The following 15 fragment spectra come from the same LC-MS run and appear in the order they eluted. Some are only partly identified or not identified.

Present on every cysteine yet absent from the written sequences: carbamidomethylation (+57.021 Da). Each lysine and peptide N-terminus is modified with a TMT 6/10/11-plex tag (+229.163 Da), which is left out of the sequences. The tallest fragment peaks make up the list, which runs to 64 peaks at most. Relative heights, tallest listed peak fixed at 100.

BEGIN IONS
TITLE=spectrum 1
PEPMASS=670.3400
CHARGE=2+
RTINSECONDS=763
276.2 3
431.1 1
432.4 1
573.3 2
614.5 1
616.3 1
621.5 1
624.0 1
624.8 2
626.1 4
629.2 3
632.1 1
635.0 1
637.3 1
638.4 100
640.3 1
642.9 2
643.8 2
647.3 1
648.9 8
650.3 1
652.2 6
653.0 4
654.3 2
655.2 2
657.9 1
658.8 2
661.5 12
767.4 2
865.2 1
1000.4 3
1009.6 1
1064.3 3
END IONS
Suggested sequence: TLESGM[Oxidation]AETR [90%]
Fragment annotation: [(276.2, "y2"), (661.5, "precursor-H2O 2+")]

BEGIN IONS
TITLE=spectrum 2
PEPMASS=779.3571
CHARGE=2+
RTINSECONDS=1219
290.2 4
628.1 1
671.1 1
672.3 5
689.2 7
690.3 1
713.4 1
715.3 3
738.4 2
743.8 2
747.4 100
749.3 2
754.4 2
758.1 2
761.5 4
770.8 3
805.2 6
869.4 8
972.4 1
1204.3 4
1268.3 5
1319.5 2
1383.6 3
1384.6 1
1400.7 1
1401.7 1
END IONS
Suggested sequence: M[Oxidation]FTEDQGVDDR [90%]
Fragment annotation: [(290.2, "y2"), (672.3, "y6-NH3"), (689.2, "y6"), (690.3, "y6 isotope"), (754.4, "b4"), (869.4, "b5"), (1383.6, "b10"), (1384.6, "b10 isotope")]

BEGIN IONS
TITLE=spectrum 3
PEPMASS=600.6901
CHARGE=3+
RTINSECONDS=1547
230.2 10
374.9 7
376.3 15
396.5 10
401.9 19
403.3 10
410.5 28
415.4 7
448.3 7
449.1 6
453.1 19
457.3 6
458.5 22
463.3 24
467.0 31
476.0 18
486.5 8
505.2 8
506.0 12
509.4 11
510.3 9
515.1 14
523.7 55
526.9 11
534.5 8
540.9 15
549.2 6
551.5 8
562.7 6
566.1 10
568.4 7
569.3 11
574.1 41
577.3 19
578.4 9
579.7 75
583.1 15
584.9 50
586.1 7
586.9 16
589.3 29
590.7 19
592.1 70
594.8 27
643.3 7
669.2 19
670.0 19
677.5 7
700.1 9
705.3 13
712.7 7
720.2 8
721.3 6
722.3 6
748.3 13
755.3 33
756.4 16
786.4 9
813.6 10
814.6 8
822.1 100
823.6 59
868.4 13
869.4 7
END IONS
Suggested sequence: ARHPQLLYESK [99%]
Fragment annotation: [(376.3, "y1"), (410.5, "b5 2+"), (457.3, "b2"), (463.3, "y2"), (467.0, "b6 2+"), (523.7, "b7 2+"), (577.3, "b3-NH3"), (578.4, "b3-NH3 isotope"), (592.1, "y3"), (669.2, "b9 2+"), (755.3, "y4"), (756.4, "y4 isotope"), (868.4, "y5"), (869.4, "y5 isotope")]

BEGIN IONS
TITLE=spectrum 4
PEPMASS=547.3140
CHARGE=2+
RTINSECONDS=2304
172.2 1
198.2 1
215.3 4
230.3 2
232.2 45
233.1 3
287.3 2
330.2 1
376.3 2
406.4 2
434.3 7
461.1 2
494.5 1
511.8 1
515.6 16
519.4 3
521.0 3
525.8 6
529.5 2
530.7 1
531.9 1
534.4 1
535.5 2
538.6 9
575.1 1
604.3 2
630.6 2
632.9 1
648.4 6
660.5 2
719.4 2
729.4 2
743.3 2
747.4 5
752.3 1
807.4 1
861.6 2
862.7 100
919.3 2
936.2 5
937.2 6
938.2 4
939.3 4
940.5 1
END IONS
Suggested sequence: GFITVDGR [99%]
Fragment annotation: [(232.2, "y2"), (434.3, "b2"), (519.4, "a3"), (538.6, "precursor-H2O 2+"), (648.4, "b4"), (660.5, "y6"), (747.4, "b5"), (862.7, "b6")]

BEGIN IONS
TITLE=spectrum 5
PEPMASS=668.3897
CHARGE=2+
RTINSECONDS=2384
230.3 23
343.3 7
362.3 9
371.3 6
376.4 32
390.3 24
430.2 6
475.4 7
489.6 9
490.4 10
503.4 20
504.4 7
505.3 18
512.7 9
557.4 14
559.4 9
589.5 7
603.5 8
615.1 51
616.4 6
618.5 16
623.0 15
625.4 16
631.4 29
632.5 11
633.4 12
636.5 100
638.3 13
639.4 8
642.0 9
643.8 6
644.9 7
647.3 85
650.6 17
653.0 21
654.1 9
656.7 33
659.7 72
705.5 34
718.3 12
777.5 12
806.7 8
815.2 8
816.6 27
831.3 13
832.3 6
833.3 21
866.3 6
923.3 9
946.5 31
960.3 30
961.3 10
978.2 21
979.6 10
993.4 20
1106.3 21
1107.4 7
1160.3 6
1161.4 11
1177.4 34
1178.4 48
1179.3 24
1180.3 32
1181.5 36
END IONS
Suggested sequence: CLQSLEK [99%]
Fragment annotation: [(362.3, "a1"), (376.4, "y1"), (390.3, "b1"), (475.4, "a2"), (503.4, "b2"), (504.4, "b2 isotope"), (505.3, "y2"), (603.5, "a3"), (618.5, "y3"), (631.4, "b3"), (632.5, "b3 isotope"), (659.7, "precursor-H2O 2+"), (705.5, "y4"), (718.3, "b4"), (816.6, "y5-NH3"), (833.3, "y5"), (946.5, "y6")]

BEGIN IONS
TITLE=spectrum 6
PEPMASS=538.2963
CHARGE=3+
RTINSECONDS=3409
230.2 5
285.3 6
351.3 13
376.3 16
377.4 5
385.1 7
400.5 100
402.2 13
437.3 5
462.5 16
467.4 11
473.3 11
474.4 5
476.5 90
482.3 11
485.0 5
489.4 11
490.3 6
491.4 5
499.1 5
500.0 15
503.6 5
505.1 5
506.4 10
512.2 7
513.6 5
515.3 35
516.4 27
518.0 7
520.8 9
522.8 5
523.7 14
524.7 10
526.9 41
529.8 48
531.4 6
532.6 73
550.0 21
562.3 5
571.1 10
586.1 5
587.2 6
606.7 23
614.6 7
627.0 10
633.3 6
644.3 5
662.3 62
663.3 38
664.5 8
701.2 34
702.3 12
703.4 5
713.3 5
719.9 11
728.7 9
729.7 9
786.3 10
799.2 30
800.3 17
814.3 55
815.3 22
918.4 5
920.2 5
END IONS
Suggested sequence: NGENGIHFLLNR [99%]
Fragment annotation: [(385.1, "y3-NH3"), (400.5, "y6 2+"), (402.2, "y3"), (476.5, "b7 2+"), (512.2, "b3-H2O"), (515.3, "y4"), (532.6, "precursor-H2O 3+"), (550.0, "b8 2+"), (606.7, "y10 2+ or b9 2+"), (662.3, "y5"), (701.2, "b5"), (702.3, "b5 isotope"), (719.9, "b11 2+"), (799.2, "y6"), (800.3, "y6 isotope"), (814.3, "b6"), (815.3, "b6 isotope")]

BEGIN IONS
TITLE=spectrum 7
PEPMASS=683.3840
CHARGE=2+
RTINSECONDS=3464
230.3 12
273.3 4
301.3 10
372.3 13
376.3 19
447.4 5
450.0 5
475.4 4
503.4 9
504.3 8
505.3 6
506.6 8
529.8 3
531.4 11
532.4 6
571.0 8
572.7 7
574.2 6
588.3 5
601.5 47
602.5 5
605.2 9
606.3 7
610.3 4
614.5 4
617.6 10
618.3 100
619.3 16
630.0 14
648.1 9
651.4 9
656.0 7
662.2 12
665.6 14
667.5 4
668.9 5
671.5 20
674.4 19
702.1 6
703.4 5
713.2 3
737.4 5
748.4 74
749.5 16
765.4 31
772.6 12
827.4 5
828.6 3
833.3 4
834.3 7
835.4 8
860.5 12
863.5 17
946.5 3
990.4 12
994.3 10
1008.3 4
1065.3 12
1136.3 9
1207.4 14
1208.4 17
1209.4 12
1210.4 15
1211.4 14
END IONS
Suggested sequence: AAMDFPGAK [99%]
Fragment annotation: [(273.3, "a1"), (301.3, "b1"), (372.3, "b2"), (376.3, "y1"), (447.4, "y2"), (475.4, "a3"), (503.4, "b3"), (601.5, "y4"), (602.5, "y4 isotope"), (618.3, "b4"), (619.3, "b4 isotope"), (674.4, "precursor-H2O 2+"), (737.4, "a5"), (748.4, "y5"), (749.5, "y5 isotope"), (765.4, "b5"), (863.5, "y6"), (990.4, "b8"), (994.3, "y7"), (1065.3, "y8")]

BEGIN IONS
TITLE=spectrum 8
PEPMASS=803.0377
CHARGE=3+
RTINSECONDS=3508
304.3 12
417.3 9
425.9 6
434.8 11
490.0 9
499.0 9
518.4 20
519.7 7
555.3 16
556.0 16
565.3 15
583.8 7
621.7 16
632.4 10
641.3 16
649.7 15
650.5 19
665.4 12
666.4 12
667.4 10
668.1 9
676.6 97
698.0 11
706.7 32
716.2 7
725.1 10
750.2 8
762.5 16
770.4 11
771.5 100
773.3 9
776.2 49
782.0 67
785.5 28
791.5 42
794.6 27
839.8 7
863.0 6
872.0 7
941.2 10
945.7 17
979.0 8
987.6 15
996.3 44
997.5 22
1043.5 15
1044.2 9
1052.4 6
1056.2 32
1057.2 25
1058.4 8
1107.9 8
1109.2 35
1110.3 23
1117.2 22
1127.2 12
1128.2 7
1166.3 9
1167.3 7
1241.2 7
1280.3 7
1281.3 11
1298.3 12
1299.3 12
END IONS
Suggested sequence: STFTDSQLGNADM[Oxidation]EM[Oxidation]TLER [99%]
Fragment annotation: [(417.3, "y3"), (555.3, "y9-H2O 2+ or b8 2+"), (565.3, "b3"), (583.8, "b9 2+"), (621.7, "y10 2+"), (649.7, "y11 2+"), (665.4, "y5"), (666.4, "b4"), (676.6, "b11 2+"), (706.7, "y12 2+"), (770.4, "y13 2+"), (776.2, "y6-H2O"), (872.0, "b14 2+"), (941.2, "y7"), (945.7, "b15 2+"), (996.3, "b7"), (997.5, "b7 isotope"), (1043.5, "b17-H2O 2+"), (1052.4, "b17 2+"), (1056.2, "y8"), (1057.2, "y8 isotope"), (1107.9, "b18-H2O 2+"), (1109.2, "b8"), (1110.3, "b8 isotope"), (1117.2, "b18 2+"), (1127.2, "y9"), (1128.2, "y9 isotope"), (1166.3, "b9"), (1167.3, "b9 isotope"), (1241.2, "y10"), (1298.3, "y11")]

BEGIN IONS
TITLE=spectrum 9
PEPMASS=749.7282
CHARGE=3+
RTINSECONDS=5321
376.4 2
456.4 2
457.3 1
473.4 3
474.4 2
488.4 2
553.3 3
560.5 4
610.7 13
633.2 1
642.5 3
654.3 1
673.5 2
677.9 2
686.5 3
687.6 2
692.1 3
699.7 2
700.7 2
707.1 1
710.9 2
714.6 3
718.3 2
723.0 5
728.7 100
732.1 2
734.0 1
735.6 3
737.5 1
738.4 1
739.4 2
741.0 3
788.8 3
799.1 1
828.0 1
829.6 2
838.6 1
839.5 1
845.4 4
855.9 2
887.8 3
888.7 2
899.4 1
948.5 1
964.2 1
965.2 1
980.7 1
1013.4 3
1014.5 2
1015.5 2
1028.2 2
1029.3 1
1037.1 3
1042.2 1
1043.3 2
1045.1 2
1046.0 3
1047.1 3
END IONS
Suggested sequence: FKLQEDYDM[Oxidation]ESVLR [90%]
Fragment annotation: [(456.4, "y4-H2O"), (610.7, "b6 2+"), (887.8, "b10 2+"), (1037.1, "b13 2+")]

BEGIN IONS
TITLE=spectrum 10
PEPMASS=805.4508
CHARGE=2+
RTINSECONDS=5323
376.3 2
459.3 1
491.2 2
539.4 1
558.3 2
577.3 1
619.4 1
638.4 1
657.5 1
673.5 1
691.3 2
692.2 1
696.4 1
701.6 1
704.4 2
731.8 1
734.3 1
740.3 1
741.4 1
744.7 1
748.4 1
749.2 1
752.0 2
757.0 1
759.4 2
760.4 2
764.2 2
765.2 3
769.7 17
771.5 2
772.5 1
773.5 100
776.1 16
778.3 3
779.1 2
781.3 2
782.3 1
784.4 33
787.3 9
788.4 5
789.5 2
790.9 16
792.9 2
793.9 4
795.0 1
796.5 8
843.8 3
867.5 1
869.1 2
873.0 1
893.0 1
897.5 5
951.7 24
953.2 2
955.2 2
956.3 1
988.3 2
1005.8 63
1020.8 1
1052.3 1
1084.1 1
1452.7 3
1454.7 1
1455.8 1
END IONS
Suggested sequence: SAAVVNAIGLYM[Oxidation]R [65%]
Fragment annotation: [(771.5, "b6"), (772.5, "b6 isotope"), (796.5, "precursor-H2O 2+")]

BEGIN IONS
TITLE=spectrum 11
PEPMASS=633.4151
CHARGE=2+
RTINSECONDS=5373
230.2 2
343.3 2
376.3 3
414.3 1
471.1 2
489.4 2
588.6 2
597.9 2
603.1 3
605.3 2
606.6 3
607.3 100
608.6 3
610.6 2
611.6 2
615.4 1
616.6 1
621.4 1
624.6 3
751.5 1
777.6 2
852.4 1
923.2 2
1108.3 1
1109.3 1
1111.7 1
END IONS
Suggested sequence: LATYVLK [90%]
Fragment annotation: [(376.3, "y1"), (624.6, "precursor-H2O 2+")]

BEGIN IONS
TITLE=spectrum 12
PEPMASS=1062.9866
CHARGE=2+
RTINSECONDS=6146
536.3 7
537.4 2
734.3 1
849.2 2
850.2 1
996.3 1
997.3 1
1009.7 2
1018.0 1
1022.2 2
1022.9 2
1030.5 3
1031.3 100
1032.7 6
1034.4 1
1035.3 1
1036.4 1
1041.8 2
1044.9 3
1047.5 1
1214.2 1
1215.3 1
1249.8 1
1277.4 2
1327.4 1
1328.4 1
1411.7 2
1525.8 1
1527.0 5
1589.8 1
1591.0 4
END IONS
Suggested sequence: MACGAEFSMIM[Oxidation]DCK [80%]; else MACGAEFSM[Oxidation]IMDCK [10%]
Fragment annotation under the best match: [(536.3, "y2"), (537.4, "y2 isotope")]

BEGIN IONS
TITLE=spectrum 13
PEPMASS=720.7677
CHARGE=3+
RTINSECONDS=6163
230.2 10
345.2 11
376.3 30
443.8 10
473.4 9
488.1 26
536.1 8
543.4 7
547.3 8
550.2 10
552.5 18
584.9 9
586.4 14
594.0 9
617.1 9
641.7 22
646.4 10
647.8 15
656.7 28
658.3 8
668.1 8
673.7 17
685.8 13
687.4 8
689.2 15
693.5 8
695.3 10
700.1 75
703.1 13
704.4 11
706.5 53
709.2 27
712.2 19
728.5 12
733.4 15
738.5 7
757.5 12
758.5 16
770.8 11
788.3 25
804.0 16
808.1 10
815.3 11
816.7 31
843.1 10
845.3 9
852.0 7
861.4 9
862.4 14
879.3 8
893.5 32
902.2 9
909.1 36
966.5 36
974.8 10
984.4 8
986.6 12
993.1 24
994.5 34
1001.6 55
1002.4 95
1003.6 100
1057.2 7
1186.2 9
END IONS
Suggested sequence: DLQTQLEELQKK [99%]
Fragment annotation: [(345.2, "b1"), (376.3, "y1"), (488.1, "y4 2+"), (552.5, "y5 2+"), (584.9, "b8-H2O 2+"), (586.4, "b3"), (594.0, "b8 2+"), (617.1, "y6 2+"), (673.7, "y7 2+"), (687.4, "b4"), (733.4, "y2"), (788.3, "y9 2+"), (815.3, "b5"), (852.0, "y10 2+"), (861.4, "y3"), (974.8, "y4")]

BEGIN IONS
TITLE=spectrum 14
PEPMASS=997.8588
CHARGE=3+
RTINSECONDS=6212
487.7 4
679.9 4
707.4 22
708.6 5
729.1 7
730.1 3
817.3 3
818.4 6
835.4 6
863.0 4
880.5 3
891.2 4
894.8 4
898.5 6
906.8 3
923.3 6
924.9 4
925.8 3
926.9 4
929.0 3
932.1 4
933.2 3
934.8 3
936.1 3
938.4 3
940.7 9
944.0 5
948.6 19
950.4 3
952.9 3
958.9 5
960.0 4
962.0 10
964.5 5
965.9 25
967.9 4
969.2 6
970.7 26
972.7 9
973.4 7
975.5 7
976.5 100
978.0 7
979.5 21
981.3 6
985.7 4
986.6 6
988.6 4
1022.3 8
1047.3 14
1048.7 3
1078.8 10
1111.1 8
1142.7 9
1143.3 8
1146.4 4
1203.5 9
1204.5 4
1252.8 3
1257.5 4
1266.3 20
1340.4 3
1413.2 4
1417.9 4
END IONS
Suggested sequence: AVSPENM[Oxidation]VTFSENHGVVIQPAYK [90%]
Fragment annotation: [(707.4, "y4"), (835.4, "y5"), (923.3, "b15 2+"), (948.6, "y6"), (972.7, "b16 2+"), (1022.3, "b17 2+"), (1047.3, "y7"), (1078.8, "b18 2+"), (1142.7, "b19 2+"), (1203.5, "y9")]

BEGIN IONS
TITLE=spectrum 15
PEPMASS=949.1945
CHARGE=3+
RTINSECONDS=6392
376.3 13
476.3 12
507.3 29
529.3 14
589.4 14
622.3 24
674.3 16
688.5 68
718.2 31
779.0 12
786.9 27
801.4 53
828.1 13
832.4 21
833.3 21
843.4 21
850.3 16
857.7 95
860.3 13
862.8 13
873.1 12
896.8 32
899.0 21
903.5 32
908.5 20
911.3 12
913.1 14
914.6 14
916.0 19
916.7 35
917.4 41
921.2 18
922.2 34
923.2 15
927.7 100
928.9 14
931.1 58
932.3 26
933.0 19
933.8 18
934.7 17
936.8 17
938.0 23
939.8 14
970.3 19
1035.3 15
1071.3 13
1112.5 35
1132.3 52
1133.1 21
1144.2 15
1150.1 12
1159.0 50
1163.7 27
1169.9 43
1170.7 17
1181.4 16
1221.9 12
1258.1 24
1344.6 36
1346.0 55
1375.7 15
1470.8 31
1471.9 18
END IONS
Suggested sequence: QNSTSLTGKPGALPANLDDMK [99%]
Fragment annotation: [(376.3, "y1"), (507.3, "y2"), (622.3, "y3"), (688.5, "b9 2+"), (801.4, "b12 2+"), (832.4, "y5-H2O or a6"), (833.3, "y5-NH3"), (843.4, "b6-NH3"), (850.3, "y5"), (857.7, "b13 2+"), (860.3, "b6"), (914.6, "y13 2+"), (1035.3, "y7"), (1112.5, "b18 2+"), (1132.3, "y8"), (1133.1, "y8 isotope"), (1144.2, "y18 2+"), (1169.9, "b19 2+"), (1375.7, "b9"), (1470.8, "y12"), (1471.9, "y12 isotope")]

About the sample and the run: Species of origin: Homo sapiens. Sample details: run type: fraction series; material: hiPSC-derived pancreatic endocrine cells and adult pancreatic islets (mixed in TMT pool); extract: basic pH reversed-phase peptide fraction. The proteins underwent trypsin digestion. Data were collected with CID fragmentation on Orbitrap Fusion. The fragment scans are low resolution (about ±0.5 m/z).